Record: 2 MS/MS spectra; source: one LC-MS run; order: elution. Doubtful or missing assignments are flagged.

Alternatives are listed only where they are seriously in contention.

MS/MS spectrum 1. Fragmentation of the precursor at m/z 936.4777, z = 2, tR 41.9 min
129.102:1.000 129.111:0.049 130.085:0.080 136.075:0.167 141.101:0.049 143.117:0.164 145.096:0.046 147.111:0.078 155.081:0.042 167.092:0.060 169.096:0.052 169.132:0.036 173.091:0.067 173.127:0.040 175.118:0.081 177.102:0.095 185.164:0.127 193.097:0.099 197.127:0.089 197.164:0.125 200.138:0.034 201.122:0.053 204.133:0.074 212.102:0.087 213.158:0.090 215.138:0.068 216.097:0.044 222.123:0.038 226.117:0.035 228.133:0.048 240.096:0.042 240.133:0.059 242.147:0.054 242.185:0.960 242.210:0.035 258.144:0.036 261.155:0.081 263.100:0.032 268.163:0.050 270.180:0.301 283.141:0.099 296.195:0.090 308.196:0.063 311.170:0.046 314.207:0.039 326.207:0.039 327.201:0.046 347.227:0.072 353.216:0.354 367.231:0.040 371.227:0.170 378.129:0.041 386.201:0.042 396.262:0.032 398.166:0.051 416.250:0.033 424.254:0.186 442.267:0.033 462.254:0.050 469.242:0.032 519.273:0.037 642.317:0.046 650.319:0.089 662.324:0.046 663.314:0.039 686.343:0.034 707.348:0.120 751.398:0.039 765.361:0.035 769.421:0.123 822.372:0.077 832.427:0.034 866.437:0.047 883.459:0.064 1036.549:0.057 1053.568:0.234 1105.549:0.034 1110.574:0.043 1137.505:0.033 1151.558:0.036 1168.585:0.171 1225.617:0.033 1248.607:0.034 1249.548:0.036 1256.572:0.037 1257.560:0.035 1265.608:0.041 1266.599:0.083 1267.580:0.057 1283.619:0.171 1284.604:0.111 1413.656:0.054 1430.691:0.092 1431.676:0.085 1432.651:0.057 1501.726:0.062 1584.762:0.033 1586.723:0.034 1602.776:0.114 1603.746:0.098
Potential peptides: {"(cam)-VITAFNDDLNHLDSLK": 0.35}
Peak annotations: {"129.102": "a1", "130.085": "y1-NH3", "145.096": "internal TA-CO", "147.111": "y1", "155.081": "internal TA-H2O", "173.091": "internal TA", "173.127": "internal SL-CO", "197.127": "internal IT-H2O", "200.138": "internal LN-CO", "201.122": "internal SL", "215.138": "internal IT", "228.133": "internal LN", "242.185": "a2", "270.180": "b2", "347.227": "y3", "353.216": "b3-H2O", "371.227": "b3", "424.254": "b4-H2O", "442.267": "b4", "462.254": "y4", "519.273": "y9-NH3^2", "642.317": "y11^2", "686.343": "b6-NH3", "1036.549": "y9-H2O", "1151.558": "y10-H2O", "1265.608": "y11-H2O", "1266.599": "y11-NH3", "1283.619": "y11", "1413.656": "y12-NH3", "1430.691": "y12", "1501.726": "y13", "1584.762": "y14-H2O", "1602.776": "y14"}

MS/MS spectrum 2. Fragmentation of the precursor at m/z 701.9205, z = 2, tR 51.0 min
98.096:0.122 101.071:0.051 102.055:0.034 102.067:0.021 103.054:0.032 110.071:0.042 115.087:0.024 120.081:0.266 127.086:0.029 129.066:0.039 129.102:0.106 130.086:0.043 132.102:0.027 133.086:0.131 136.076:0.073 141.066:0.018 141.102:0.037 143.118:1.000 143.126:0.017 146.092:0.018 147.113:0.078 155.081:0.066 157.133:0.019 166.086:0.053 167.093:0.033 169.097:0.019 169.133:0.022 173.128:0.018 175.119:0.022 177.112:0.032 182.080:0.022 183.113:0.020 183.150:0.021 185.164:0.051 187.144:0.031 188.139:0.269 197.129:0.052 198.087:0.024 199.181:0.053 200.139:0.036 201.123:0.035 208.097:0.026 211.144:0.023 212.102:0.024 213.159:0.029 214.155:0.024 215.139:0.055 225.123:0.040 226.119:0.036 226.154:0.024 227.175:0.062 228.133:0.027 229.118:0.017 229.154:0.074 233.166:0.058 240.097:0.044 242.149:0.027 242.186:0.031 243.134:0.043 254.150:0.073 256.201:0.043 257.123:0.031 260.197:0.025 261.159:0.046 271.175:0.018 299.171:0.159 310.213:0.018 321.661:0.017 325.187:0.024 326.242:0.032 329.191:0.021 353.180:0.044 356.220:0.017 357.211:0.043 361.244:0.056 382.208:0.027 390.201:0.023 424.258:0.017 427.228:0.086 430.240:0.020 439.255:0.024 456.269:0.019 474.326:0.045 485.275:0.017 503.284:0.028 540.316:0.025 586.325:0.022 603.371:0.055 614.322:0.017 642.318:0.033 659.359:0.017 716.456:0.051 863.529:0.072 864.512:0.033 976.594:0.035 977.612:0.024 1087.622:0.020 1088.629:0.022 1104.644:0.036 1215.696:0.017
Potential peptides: {"(cam)-LQQLFIELTLK": 0.65, "(cam)-LQQIFIELTLK": 0.10}
The I/L forms fit the peaks equally well.
Peak annotations (top candidate): {"101.071": "imm. Q", "102.055": "imm. E", "120.081": "imm. F", "129.102": "y1-H2O", "130.086": "y1-NH3", "143.118": "a1", "147.113": "y1", "242.186": "y2-H2O", "260.197": "y2", "271.175": "a2", "299.171": "b2", "356.220": "internal IEL", "361.244": "y3", "390.201": "internal FIE", "427.228": "b3", "474.326": "y4", "503.284": "internal LFIE", "540.316": "b4", "603.371": "y5", "716.456": "y6", "863.529": "y7", "976.594": "y8", "1087.622": "y9-NH3", "1088.629": "y9-NH3 isotope", "1215.696": "y10-NH3"}

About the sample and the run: Sample conditions: genotype: wild type. The proteins had been digested by trypsin. Fragmentation = HCD.